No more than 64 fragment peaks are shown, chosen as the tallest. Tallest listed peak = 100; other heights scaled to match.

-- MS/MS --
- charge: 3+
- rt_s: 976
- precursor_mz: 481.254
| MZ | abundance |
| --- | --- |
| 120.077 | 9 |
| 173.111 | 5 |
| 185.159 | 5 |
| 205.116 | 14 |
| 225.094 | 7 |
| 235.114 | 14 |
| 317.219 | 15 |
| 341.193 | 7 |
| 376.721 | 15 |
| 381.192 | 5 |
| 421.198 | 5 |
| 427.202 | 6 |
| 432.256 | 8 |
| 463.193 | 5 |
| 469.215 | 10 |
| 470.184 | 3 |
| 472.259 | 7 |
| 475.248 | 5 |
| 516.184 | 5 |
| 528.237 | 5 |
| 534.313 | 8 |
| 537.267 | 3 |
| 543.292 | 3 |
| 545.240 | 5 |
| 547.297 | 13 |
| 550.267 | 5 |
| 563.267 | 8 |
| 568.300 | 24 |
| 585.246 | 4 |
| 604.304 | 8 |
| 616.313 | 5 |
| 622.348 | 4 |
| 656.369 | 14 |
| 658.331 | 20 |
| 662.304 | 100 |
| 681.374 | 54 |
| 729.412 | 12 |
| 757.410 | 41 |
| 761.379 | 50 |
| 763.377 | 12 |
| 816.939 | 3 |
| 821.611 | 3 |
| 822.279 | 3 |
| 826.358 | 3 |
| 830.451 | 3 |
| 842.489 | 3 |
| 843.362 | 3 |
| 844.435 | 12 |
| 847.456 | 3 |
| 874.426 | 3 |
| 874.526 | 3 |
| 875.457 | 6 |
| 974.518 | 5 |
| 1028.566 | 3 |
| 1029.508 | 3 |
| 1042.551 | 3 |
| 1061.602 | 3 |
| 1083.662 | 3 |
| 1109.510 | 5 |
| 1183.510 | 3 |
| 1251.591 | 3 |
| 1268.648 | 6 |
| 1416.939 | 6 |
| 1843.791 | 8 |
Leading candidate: FPHSVLVDDDGIK (99%)
Theoretical neutral mass: 1440.7249 Da
Intensity explained: 50%
Bonds covered: 6 of 12
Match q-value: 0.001
Protein: Transmembrane protein 106C (TMEM106C, Q9BVX2)
Measured neutral mass: 1440.740 Da
Peak assignments: 120.077 = a1 | 235.114 = b4^2 | 317.219 = y3 | 341.193 = b6^2 | 381.192 = y7^2 | 432.256 = y4 | 469.215 = b4 | 475.248 = parent-H2O^3 | 534.313 = int(PHSVL) | 550.267 = b5-H2O | 563.267 = b10^2 | 568.300 = b5 | 662.304 = y6 | 681.374 = b6 | 761.379 = y7 | 1042.551 = y10-H2O

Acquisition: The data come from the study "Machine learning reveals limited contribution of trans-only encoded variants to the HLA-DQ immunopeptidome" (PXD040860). Species: Homo sapiens. Recorded for this sample: run type: fraction series; strain: IHW09093; material: HLA-homozygous B lymphoblastoid cells; medium: RPMI with 15% fetal bovine serum and sodium pyruvate; extract: HLA-DQ-bound peptides (SPVL3 antibody affinity eluate); fraction: RP-HPLC fraction 20. There was no protease digestion in this experiment. Instrument | TripleTOF 5600.